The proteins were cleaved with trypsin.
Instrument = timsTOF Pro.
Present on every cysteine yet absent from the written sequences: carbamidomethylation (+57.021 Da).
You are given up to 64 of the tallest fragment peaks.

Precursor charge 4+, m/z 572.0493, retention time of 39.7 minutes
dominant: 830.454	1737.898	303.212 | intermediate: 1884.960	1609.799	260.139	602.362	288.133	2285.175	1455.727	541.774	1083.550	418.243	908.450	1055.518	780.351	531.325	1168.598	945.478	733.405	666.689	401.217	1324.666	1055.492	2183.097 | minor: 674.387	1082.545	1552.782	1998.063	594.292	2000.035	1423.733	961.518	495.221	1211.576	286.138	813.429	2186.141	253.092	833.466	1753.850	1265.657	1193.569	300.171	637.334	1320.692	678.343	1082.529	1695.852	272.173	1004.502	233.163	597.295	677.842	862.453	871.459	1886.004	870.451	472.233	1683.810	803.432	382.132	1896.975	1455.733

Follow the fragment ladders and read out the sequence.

The 4+ precursor at m/z 572.0493 corresponds to a neutral mass of 2284.168 Da.

y ions in order from the C-terminus, measured from water plus a proton (19.018):
y2 303.212: +284.194 = possibly K + R
y3 418.243: +115.031 = D
y4 531.325: +113.082 = L/I
y5 602.362: +71.037 = A
y7 830.454: +228.092 = possibly D + L/I, or E + V, or M + P, or N + N
y8 945.478: +115.024 = D
y9 1082.545: +137.067 = H
y10 1211.576: +129.031 = E
y11 1324.666: +113.090 = L/I
y12 1423.733: +99.067 = V
y? 1609.799: +186.066 = possibly W, or A + D, or E + G
y? 1737.898: +128.099 = K
y? 1884.960: +147.062 = F
y? 1998.063: +113.103 = L/I
The whole peptide (MH+) lies 287.11 above the last y ion, matching possibly T + W

b series, N-terminal residue first, counted from a proton (1.007):
b2 288.133: +287.126 = possibly M + R, or T + W
b3 401.217: +113.084 = L/I
b? 733.405: +332.188 = a gap, left open
b? 862.453: +129.048 = E
b? 961.518: +99.065 = V
b? 1455.727: +494.209 = a gap, left open
b? 1552.782: +97.055 = P
b? 1683.810: +131.028 = M

The complement of y 1609.799 lies 57.02 from b 733.405: G

Sequence with mass gaps: {287.126}LFKGEVLEHDPMALD{284.194}. Each L may be isoleucine.

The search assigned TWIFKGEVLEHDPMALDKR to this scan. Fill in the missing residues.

Gap 287.126 -> TW (287.127)
Gap 284.194 -> KR (284.196)
Its calculated mass is 2284.167 Da, and the precursor gives 2284.168.

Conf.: confident
Labelled peaks: 303.212 (y2), 418.243 (y3), 531.325 (y4), 602.362 (y5), 830.454 (y7), 945.478 (y8), 1082.545 (y9), 541.774 (y9(2+)), 1211.576 (y10), 1324.666 (y11), 1423.733 (y12), 1609.799 (y14), 1737.898 (y15), 1884.960 (y16), 1998.063 (y17), 666.689 (y17(3+)), 288.133 (b2), 401.217 (b3), 733.405 (b6), 862.453 (b7), 961.518 (b8), 1455.727 (b12), 1552.782 (b13), 1683.810 (b14), 813.429 (y7-NH3), 1193.569 (y10-H2O), 597.295 (y10-H2O(2+)), 1083.550 (y18-H2O(2+)), 260.139 (a2), 2285.175 (parent), 253.092 (int. HD), 286.138 (int. GEV), 300.171 (int. WI), 382.132 (int. EHD), 495.221 (int. LEHD)